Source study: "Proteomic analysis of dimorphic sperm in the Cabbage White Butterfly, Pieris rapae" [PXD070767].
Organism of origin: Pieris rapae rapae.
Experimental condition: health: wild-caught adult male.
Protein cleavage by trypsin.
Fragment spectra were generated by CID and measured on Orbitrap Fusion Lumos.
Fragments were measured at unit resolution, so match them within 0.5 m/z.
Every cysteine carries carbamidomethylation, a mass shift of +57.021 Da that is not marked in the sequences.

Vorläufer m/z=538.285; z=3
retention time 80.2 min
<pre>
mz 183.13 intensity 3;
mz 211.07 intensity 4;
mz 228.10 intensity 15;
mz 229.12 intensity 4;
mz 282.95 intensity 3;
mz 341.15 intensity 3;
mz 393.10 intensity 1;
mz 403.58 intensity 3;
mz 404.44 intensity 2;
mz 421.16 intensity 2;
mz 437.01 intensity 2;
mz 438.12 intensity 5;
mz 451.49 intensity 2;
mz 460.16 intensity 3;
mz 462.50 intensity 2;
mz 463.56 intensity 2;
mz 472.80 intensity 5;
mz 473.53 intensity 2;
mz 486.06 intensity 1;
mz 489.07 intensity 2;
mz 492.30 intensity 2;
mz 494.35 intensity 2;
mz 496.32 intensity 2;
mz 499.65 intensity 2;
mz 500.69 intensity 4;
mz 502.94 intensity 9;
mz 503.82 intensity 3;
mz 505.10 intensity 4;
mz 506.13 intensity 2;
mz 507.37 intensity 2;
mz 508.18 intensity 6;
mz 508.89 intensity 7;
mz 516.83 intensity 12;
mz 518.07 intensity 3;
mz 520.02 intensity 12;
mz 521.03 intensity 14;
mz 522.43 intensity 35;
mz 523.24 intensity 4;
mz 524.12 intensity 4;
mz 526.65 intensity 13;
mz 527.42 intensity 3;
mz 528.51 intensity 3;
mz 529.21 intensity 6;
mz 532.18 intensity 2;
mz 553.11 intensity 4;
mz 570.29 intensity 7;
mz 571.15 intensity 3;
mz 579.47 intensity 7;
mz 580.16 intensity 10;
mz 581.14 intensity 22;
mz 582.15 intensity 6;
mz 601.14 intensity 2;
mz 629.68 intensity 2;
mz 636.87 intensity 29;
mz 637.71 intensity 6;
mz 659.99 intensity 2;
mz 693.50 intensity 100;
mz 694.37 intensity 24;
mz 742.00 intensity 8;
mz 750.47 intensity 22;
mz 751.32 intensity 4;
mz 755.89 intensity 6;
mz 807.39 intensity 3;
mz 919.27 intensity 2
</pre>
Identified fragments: {"y5": 581.14, "y7": 807.39, "y8++": 472.80, "y9++": 522.43, "y11++": 636.87, "y12++": 693.50, "y13++": 750.47, "b2": 228.10, "b3": 341.15, "b5": 570.29, "b8++": 460.16, "b9++": 516.83, "b2-NH3": 211.07, "y10++ or b11-H2O++": 580.16, "b5 iso1": 571.15, "y5 iso1": 582.15}
Peptide call: INLNDVHLLGSFDR
ID confidence: 99%
Modifications: none
Molecular formula: C71H113N21O22
Bonds covered: 8 of 13
Neutral mass: 1611.833 Da
Stretches of unproven order: N4-D5, G10-R14